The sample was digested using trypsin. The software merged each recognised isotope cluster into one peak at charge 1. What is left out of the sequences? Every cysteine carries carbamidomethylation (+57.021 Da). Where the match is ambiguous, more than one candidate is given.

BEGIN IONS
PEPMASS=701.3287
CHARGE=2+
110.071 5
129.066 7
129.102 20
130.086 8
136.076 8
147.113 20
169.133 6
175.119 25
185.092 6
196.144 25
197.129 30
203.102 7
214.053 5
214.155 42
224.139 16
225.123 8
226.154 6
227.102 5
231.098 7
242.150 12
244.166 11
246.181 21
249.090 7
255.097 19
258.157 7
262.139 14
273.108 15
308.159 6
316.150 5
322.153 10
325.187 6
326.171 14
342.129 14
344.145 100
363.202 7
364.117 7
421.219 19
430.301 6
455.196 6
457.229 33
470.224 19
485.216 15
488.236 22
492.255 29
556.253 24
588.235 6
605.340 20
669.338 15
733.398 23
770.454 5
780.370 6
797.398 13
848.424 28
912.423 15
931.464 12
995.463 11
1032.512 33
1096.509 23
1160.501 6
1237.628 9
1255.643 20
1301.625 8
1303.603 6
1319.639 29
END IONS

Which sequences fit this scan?
QLTM[Oxidation]DQLAYM[Oxidation]R
Match confidence: 99%
Alternative assignments: -

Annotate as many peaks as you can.
| m/z | ion |
|---|---|
| 136.076 | immonium Y |
| 175.119 | y1+ |
| 214.155 | a2+ |
| 224.139 | b2-H2O+ |
| 225.123 | b2-NH3+ |
| 242.150 | b2+ |
| 258.157 | y2-CH4SO+ |
| 322.153 | y2+ |
| 325.187 | b3-H2O+ |
| 326.171 | b3-NH3+ |
| 364.117 | internal TM[Oxidation]D |
| 421.219 | y3-CH4SO+ |
| 485.216 | y3+ |
| 492.255 | y4-CH4SO+ |
| 556.253 | y4+ |
| 588.235 | b5-NH3+ |
| 605.340 | y5-CH4SO+ |
| 669.338 | y5+ |
| 733.398 | y6-CH4SO+ |
| 780.370 | y6-NH3+ |
| 797.398 | y6+ |
| 848.424 | y7-CH4SO+ |
| 912.423 | y7+ |
| 995.463 | y8-CH4SO+ |
| 1096.509 | y9-CH4SO+ |
| 1160.501 | y9+ |

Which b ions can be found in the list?
b2.

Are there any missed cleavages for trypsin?
Missed cleavages: none.

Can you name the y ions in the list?
y1, y2, y3, y4, y5, y6, y7 and y9.

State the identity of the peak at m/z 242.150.
At m/z 242.150: b2+, corresponding to the first 2 residues (QL), charge 1+.